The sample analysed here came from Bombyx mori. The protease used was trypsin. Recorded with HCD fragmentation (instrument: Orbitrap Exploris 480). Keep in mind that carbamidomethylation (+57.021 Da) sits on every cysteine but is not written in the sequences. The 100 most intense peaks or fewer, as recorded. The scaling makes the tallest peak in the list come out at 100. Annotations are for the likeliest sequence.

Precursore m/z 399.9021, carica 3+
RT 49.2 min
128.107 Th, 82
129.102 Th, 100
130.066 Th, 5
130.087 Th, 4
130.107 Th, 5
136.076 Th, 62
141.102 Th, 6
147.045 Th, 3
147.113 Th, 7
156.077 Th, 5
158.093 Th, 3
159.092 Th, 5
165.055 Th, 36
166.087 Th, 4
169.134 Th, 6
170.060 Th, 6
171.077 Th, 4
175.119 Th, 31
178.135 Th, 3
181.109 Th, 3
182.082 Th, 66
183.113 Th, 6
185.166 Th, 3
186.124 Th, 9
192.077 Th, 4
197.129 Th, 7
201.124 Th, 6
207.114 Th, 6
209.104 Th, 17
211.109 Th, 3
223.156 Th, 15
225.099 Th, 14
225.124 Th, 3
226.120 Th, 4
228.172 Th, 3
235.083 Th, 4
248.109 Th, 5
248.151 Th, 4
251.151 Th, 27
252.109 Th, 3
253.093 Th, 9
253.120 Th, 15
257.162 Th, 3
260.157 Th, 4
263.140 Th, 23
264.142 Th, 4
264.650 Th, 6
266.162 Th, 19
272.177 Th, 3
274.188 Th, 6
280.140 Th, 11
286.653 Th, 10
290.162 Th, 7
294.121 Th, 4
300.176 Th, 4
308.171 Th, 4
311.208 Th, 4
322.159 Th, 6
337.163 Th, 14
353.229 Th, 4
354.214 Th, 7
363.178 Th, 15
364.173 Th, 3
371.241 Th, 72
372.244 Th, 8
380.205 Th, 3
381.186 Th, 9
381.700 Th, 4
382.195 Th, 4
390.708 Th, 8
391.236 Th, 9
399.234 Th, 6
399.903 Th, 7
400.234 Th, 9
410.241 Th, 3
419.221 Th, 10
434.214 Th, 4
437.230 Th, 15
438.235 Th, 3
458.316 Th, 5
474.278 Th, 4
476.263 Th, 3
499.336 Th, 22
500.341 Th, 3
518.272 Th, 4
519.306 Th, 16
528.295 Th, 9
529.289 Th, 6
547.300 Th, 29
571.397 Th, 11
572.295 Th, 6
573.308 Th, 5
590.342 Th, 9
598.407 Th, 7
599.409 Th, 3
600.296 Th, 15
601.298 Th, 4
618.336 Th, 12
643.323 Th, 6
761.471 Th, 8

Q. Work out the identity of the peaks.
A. y1 at 175.119; y2 at 274.188; y3 at 371.241; y3 2+ at 186.124; y4 at 499.336; y5 at 598.407; y6 at 761.471; y7 2+ at 474.278; b2 at 251.151; b3 at 437.230; b4 at 600.296; y1-NH3 at 158.093; y2-NH3 at 257.162; y3-H2O at 353.229; y3-NH3 at 354.214; b3-H2O at 419.221; a2 at 223.156; a4 at 572.295; prec 3+ at 399.903; int(YVK) at 391.236; immonium Y at 136.076; immonium W at 159.092; y3 isotope at 372.244; prec 3+ isotope at 400.234; b3 isotope at 438.235; y4 isotope at 500.341; y5 isotope at 599.409; b4 isotope at 601.298

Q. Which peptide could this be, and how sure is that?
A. HLWYVKPVR (99%)

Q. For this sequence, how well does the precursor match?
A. Referenced to the computed m/z of 399.9012, the error is +2.2 ppm.

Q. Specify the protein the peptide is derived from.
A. Uncharacterized protein (A0A8R2HPV5), residues 250 to 258; number of other genes with the same peptide: 2.

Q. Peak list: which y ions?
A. y1, y2, y3, y4, y5, y6 and y7.